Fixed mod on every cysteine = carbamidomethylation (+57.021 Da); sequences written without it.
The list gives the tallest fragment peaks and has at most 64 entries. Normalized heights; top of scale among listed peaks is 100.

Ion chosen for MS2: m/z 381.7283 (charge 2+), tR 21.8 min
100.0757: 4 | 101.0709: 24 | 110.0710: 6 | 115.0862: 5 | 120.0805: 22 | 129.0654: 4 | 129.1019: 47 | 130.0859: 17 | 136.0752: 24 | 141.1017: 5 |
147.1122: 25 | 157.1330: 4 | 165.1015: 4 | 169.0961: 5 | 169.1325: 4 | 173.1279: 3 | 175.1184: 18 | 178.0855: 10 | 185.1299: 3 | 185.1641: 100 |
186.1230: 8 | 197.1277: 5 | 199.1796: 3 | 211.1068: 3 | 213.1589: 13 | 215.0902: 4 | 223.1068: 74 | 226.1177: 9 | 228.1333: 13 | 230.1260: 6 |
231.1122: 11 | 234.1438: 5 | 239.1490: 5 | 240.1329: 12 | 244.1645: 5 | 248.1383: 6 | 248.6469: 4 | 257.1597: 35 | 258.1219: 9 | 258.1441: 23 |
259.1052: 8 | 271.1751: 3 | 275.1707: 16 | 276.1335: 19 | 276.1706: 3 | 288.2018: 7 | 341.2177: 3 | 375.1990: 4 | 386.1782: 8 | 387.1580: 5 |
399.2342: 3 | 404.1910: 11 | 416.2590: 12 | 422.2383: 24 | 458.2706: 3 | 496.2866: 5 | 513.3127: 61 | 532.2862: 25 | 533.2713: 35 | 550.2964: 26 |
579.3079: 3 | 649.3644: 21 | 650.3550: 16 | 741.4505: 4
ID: IVAGFAGK
Confidence in the match: 99%
PTMs: none
Cleavages seen: 6 of 7
Annotation: y(1) +K = 147.1122, y(3) +AG = 275.1707, y(4) +F = 422.2383, y(5)++ +G = 240.1329, y(6) +A = 550.2964, y(7) +V = 649.3644, b(2) +IV = 213.1589, b(4) +AG = 341.2177, y(1)-H2O = 129.1019, y(1)-NH3 = 130.0859, y(2)-H2O = 186.1230, y(3)-H2O = 257.1597, y(3)-NH3 = 258.1441, y(6)-NH3 = 533.2713, a(2) = 185.1641, int(VAG) = 228.1333, int(AGF) = 276.1335, int(VAGF) = 375.1990, imm. F = 120.0805

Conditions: The sample comes from Homo sapiens. The fragmentation method was HCD.